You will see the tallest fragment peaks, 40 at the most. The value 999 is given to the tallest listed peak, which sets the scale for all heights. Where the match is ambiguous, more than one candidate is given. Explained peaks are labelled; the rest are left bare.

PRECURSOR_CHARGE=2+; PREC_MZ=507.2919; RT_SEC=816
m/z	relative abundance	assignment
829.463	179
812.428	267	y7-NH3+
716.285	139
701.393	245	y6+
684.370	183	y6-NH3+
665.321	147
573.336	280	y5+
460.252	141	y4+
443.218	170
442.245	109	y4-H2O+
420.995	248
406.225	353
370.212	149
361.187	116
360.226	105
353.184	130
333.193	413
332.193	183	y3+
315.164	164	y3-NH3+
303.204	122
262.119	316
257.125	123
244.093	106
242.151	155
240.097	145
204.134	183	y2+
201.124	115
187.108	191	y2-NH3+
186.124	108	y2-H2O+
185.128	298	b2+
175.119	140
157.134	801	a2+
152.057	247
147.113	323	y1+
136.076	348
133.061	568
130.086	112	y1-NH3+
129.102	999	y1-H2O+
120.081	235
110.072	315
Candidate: ALQQLQQGK
Certainty: almost certain
Monoisotopic mass: 1012.5665 Da
Mass error: +2.7 ppm
Backbone bonds with an ion: 7 of 8
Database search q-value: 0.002
Neutral mass: 1012.569 Da
Residues whose order the peaks leave open: A1-L2

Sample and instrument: The proteins had been digested by trypsin. Instrument: Q Exactive; fragmentation: HCD.